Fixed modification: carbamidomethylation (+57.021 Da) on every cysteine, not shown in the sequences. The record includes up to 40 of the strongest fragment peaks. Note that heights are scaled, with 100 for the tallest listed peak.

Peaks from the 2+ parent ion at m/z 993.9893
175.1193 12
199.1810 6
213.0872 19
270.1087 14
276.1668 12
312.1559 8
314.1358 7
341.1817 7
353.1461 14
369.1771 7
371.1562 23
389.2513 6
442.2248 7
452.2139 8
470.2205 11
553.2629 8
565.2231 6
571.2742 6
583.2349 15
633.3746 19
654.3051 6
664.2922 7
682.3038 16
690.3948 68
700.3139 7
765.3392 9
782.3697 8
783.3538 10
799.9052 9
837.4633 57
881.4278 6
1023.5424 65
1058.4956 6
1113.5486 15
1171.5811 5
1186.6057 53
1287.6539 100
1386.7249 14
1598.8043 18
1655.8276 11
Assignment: ETTGPDVTYWFGPFLTR
Est. probability: 99%
Other possibilities: nothing close
Elemental formula: C94H131N21O27
Monoisotopic mass: 1985.9523 Da
Precursor mass error: +5.9 ppm
Explained intensity: 81%
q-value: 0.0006
Observed mass: 1985.964 Da
Peptide ends: one end was not made by the enzyme
Fragment annotation: 175.12 y1 | 276.17 y2 | 389.25 y3 | 633.37 y5 | 690.39 y6 | 837.46 y7 | 1023.54 y8 | 1186.61 y9 | 1287.65 y10 | 1386.72 y11 | 1598.80 y13 | 799.91 y13(2+) | 1655.83 y14 | 700.31 b7 | 213.09 b2-H2O | 314.14 b3-H2O | 371.16 b4-H2O | 583.23 b6-H2O | 682.30 b7-H2O | 783.35 b8-H2O | 270.11 internal GPD | 312.16 internal PDV | 369.18 internal GPDV

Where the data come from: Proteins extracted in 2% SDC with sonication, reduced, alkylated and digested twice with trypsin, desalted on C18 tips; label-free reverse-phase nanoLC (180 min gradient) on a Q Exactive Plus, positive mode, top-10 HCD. The sample was digested using trypsin. Fragmentation mode: HCD.